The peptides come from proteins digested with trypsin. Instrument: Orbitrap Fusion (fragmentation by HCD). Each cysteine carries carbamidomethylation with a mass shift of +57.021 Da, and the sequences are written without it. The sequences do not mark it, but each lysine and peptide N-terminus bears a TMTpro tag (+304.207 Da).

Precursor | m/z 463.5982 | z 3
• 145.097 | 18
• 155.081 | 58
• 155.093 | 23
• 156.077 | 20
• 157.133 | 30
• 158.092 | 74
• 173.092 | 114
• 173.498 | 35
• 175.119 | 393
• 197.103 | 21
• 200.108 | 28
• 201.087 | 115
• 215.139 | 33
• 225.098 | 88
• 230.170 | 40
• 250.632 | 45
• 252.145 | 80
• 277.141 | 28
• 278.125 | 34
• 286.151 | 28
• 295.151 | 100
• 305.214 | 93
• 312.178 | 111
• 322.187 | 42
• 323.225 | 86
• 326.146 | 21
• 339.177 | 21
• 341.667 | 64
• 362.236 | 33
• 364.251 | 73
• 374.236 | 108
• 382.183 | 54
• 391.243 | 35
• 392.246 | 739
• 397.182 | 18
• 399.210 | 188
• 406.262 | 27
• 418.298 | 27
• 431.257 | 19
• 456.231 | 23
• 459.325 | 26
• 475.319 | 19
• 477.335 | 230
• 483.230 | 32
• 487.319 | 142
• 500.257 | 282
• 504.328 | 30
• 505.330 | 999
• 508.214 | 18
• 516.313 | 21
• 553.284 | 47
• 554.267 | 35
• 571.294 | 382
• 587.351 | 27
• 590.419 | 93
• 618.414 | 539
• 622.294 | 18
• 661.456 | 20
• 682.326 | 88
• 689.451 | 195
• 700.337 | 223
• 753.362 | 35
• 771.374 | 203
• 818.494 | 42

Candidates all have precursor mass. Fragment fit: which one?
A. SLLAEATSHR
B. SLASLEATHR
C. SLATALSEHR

A fits best. Looking at matched b and y ions, we get 15 for A, 4 for B and 4 for C.

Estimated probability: 0.99
Peaks accounted for:
int AT-CO 145.10
int AT-H2O 155.08
y1-NH3 158.09
int AT 173.09
y1 175.12
int SH-CO 197.10
y3++ 200.11
int AE 201.09
int SH 225.10
y4++ 250.63
y5++ 286.15
y2-NH3 295.15
whole tag 305.21
y2 312.18
int TSH 326.15
y6-H2O++ 341.67
a1 364.25
y3-NH3 382.18
b1 392.25
int ATSH 397.18
y3 399.21
a2 477.34
y4-NH3 483.23
b2-H2O 487.32
y4 500.26
b2 505.33
y5-H2O 553.28
y5-NH3 554.27
y5 571.29
a3 590.42
b3 618.41
a4 661.46
y6-H2O 682.33
b4 689.45
y6 700.34
y7-H2O 753.36
y7 771.37
b5 818.49